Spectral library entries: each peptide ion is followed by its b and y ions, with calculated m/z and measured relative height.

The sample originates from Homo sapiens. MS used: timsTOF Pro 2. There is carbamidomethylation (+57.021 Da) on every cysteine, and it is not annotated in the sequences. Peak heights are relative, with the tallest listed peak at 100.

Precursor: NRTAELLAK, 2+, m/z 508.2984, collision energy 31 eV
218.150	52	y2
271.151	38	b2
331.234	70	y3
443.236	44	b4
444.318	43	y4
572.279	64	b5
685.363	73	b6
745.445	44	y7
798.447	100	b7
869.484	45	b8
901.547	28	y8

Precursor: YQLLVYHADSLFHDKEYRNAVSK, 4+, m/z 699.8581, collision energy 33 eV
292.129	58	b2
405.213	48	b3
518.297	19	b4
547.801	60	y9++
617.366	65	b5
673.844	6	y11++
747.378	52	y12++
780.429	49	b6
837.458	15	y7
847.436	61	y14++
851.915	25	b14++
904.950	50	y15++
917.488	43	b7
940.469	35	y16++
966.500	40	y8
1008.998	39	y17++
1090.530	100	y18++
1094.595	45	y9
1140.064	46	y19++
1140.066	38	b18++

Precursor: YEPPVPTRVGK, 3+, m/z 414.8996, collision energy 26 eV
329.206	78	y6++
427.266	79	y8++
459.304	40	y4
475.793	81	y9++
560.352	55	y5
657.404	100	y6
756.473	31	y7
853.525	42	y8

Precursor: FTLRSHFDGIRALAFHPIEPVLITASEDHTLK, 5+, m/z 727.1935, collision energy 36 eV
361.245	42	y3
415.206	57	y7++
498.303	34	y4
501.249	35	y9++
518.309	39	b4
557.791	53	y10++
605.341	48	b5
613.330	51	y5
614.333	42	y11++
712.393	32	y13++
742.373	19	y6
742.399	42	b6
793.434	100	b14++
829.405	47	y7
866.968	27	b15++
900.442	32	y8
935.497	79	b16++
950.512	24	y17++
1001.490	42	y9
1004.495	11	b8
1040.566	23	b18++
1105.087	20	b19++
1227.658	32	y11
1229.676	4	y22++
1259.690	53	b22++

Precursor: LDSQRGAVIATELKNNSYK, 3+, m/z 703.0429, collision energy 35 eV
310.176	54	y2
313.151	6	y5++
364.688	87	b7++
397.208	47	y3
414.222	58	b8++
433.740	47	y7++
444.209	33	b4
470.764	69	b9++
506.283	47	b10++
548.785	100	y9++
556.807	76	b11++
584.304	69	y10++
600.310	50	b5
621.328	82	b12++
625.294	69	y5
640.846	60	y11++
677.870	69	b13++
728.369	63	b7
753.389	40	y6
754.409	34	y14++
827.437	56	b8
855.960	47	b16++
866.473	25	y7
899.476	40	b17++
940.521	47	b9
981.008	47	b18++
995.516	49	y8
997.519	29	y18++
1011.558	22	b10
1096.563	42	y9
1112.606	26	b11
1167.600	40	y10
1241.648	10	b12
1280.684	21	y11
1354.733	21	b13

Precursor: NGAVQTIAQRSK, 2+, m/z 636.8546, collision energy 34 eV
243.109	67	b3
390.246	52	y3
518.305	43	y4
589.342	63	y5
702.426	100	y6
803.473	46	y7
931.532	46	y8
1030.600	90	y9
1101.637	76	y10
1126.596	38	b11
1158.659	68	y11